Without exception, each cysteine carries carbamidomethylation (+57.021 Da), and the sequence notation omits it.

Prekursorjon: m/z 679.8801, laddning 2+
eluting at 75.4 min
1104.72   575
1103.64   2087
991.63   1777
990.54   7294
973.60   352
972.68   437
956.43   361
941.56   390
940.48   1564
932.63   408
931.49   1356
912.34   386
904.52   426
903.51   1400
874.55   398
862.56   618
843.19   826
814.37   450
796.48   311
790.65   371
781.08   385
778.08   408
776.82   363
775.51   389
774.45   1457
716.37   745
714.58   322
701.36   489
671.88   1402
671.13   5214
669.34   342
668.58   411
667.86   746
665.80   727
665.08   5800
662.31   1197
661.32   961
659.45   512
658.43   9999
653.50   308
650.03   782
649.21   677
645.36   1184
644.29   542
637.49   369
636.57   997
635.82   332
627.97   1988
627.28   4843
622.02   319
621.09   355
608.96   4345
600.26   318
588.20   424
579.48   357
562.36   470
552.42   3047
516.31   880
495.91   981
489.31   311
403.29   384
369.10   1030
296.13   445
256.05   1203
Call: (+43.01)-VLISEEEIQKK, 80%
Peak assignments: 990.54 (y8) | 671.13 (p-H2O^2) | 608.96 (y10^2) | 552.42 (y9^2) | 1103.64 (y9) | 991.63 (y8 iso1) | 774.45 (y6) | 903.51 (y7) | 256.05 (b2) | 645.36 (y5) | 369.10 (b3) | 495.91 (y8^2) | 516.31 (y4) | 843.19 (b7) | 1104.72 (y9 iso1) | 904.52 (y7 iso1) | 775.51 (y6 iso1) | 403.29 (y3) | 956.43 (b8)

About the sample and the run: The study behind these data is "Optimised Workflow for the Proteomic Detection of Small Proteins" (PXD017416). organism=Bacillus subtilis subsp. subtilis str. 168. Experimental condition: strain: 168 trp+; material: cells; extract: Lys-C digest; method: LTQ Orbitrap Elite, CID. The technique used to fragment the peptides was CID. Fragment m/z values are accurate only to about 0.5.